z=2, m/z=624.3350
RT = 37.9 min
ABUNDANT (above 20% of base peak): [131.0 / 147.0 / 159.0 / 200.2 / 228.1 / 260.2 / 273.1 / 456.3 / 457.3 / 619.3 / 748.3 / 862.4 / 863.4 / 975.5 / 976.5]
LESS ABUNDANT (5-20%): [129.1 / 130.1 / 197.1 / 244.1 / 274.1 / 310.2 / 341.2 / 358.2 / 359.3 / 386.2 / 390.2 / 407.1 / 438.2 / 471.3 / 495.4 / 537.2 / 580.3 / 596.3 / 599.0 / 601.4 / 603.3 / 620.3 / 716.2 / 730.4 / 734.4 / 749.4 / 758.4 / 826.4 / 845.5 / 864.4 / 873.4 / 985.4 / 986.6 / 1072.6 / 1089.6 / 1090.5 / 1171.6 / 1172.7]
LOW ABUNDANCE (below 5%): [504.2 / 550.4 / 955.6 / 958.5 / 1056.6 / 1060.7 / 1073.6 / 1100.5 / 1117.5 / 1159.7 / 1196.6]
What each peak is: y1+ +K = 147.0, y2+ +L = 260.2, y3+ +V = 359.3, y4+ +P = 456.3, y5+ +Y = 619.3, y5++ = 310.2, y6+ +E = 748.3, y7+ +N = 862.4, y8+ +I = 975.5, y9+ +N = 1089.6, b2+ +SA = 159.0, b3+ +N = 273.1, b4+ +I = 386.2, y1-H2O+ = 129.1, y3-H2O+ = 341.2, y4-H2O+ = 438.2, y6-H2O+ = 730.4, y7-NH3+ = 845.5, y8-NH3+ = 958.5, y9-NH3+ = 1072.6, a2+ = 131.0, a4+ = 358.2, y4+ M+1 = 457.3, y5+ M+1 = 620.3, y6+ M+1 = 749.4, y7+ M+1 = 863.4, y8+ M+1 = 976.5, y9+ M+1 = 1090.5
ID: SANINEYPVLK - very high, 99%
Formula: C56H90N14O18
Theoretical neutral mass: 1246.6558 Da
Precursor error: -0.2 ppm
Explained intensity: 71%
Backbone bonds with an ion: 9 of 10

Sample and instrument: Material from Xenopus laevis was analysed. Conditions of this sample: material: egg extract; extract: biotinylated H3.3 N-terminal tail peptide pull-down, streptavidin beads. Digest: trypsin. MS2 spectra: HCD, acquired on Orbitrap Fusion. MS2 resolution: low (0.5 m/z tolerance).